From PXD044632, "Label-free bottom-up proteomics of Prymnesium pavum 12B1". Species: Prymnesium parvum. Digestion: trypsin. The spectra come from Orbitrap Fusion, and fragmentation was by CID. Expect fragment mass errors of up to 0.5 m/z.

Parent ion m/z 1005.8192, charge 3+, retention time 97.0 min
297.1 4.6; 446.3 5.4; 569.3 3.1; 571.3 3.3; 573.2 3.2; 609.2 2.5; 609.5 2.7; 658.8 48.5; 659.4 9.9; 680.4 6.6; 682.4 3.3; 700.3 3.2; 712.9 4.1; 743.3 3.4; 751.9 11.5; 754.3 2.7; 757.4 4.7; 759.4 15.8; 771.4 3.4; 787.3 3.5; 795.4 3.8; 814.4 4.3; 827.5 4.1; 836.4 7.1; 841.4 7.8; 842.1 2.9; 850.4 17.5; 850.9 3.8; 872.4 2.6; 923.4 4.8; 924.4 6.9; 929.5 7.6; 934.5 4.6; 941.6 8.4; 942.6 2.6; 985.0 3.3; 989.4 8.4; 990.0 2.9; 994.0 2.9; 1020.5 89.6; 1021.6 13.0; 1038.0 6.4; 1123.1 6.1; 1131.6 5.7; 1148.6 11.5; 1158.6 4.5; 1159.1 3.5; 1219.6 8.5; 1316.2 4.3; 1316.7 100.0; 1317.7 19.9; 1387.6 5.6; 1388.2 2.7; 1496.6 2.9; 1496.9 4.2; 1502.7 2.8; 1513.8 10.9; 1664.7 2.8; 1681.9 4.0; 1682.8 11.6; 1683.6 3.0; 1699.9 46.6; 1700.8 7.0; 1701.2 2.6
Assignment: QLTEDIAGLKEEDAWPAQPQDAYGLEK [confident]
Modified residues: none
Elemental formula: C133H203N33O47
Calculated monoisotopic mass: 3014.4509 Da
Error: -5.0 ppm
Intensity explained: 78%
Backbone bonds with an ion: 12 of 26
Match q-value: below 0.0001
Source protein: NAD-dependent epimerase/dehydratase domain-containing protein (AB1Y20_003681, A0AB34J5H8)
Location: 142-168
Stretches of unproven order: Q1-L2, T3-I6, G8-L9, K10-A14, P19-Q20, A22-Y23, G24-K27
What each peak is: 446.3 -> y4, 569.3 -> b5-H2O, 658.8 -> y12(2+), 680.4 -> y6, 682.4 -> b6-H2O, 700.3 -> b6, 712.9 -> b13-H2O(2+), 751.9 -> y13(2+), 754.3 -> b7-NH3, 757.4 -> b14(2+), 771.4 -> b7, 795.4 -> y7, 850.4 -> b15(2+), 934.5 -> b17(2+), 941.6 -> b9, 942.6 -> b9 13C, 989.4 -> b18-H2O(2+), 1020.5 -> y9, 1021.6 -> y9 13C, 1123.1 -> y20(2+), 1131.6 -> y10-NH3, 1148.6 -> y10, 1158.6 -> y21(2+), 1219.6 -> y11, 1316.7 -> y12, 1317.7 -> y12 13C, 1387.6 -> y25(2+), 1502.7 -> y13, 1513.8 -> b14, 1681.9 -> b15-H2O, 1682.8 -> b15-NH3, 1683.6 -> b15-NH3 13C, 1699.9 -> b15, 1700.8 -> b15 13C